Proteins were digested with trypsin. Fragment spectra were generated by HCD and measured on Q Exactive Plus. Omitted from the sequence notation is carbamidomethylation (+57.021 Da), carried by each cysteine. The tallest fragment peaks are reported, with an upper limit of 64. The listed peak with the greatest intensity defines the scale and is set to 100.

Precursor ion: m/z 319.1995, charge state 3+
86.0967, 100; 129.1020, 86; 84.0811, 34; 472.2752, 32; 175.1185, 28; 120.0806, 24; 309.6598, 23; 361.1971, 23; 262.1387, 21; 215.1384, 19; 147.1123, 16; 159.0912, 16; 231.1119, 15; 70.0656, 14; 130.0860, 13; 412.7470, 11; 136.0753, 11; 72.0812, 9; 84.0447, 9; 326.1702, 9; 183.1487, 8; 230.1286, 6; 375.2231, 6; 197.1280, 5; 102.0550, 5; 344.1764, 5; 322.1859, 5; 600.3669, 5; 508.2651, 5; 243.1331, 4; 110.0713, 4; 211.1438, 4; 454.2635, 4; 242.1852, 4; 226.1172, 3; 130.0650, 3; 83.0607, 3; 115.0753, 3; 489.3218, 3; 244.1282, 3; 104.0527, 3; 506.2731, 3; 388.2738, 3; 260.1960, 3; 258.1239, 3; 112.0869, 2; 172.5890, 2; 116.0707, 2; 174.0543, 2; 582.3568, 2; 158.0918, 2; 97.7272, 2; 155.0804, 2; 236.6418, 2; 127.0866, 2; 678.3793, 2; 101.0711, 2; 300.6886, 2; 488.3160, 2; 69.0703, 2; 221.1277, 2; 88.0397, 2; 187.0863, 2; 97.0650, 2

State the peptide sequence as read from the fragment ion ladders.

Precursor neutral mass is 954.577 Da (m/z 319.1995, charge state 3+).

Beginning at water plus a proton (19.018), read the y ions from the C-terminus:
y1 147.1123: +128.0945 = K
y2 262.1387: +115.0264 = D
y3 375.2231: +113.0844 = L/I
y4 472.2752: +97.0521 = P
y5 600.3669: +128.0917 = K
Difference between MH+ and the last y ion: 355.22 = a gap of unknown composition

Reading, N- to C-terminus: (355.22 Da)KPLDK (unresolved stretches are given as masses). Mass does not tell L from I, so L stands for either.

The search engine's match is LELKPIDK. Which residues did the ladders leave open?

355.22 Da is LEL, whose residues add up to 355.211.
Whole peptide: calculated 954.575 Da, measured 954.577.

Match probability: 0.99
What each peak is: y1 at 147.11 | y2 at 262.14 | y3 at 375.22 | y4 at 472.28 | y4 2+ at 236.64 | y5 at 600.37 | y5 2+ at 300.69 | b2 at 243.13 | y1-H2O at 129.10 | y1-NH3 at 130.09 | y2-H2O at 244.13 | y4-H2O at 454.26 | y5-H2O at 582.36 | y7-H2O 2+ at 412.75 | a2 at 215.14 | internal PID at 326.17 | imm. P at 70.07 | imm. E-H2O at 84.04 | imm. K-NH3 at 84.08 | imm. L/I at 86.10 | imm. D at 88.04 | imm. E at 102.06